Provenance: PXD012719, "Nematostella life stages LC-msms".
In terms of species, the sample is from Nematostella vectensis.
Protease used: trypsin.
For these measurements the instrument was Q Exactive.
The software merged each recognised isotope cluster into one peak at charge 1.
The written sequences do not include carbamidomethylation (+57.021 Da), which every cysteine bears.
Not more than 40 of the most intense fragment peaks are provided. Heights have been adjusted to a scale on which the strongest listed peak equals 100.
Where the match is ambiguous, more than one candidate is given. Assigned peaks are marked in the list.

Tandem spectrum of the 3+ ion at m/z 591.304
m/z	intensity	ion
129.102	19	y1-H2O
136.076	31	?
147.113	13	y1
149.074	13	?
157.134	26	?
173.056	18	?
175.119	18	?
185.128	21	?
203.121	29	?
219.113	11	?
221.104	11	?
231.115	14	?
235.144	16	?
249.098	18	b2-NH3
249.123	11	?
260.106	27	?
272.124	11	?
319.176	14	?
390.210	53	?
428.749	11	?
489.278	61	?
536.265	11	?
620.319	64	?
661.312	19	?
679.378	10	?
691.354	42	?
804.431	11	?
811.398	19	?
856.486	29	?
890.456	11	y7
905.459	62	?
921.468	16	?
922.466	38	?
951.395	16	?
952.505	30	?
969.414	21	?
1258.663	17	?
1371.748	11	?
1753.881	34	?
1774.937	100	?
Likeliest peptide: QHAAIFDVSHMLQFK
ID confidence: 60%
Other candidates: n/a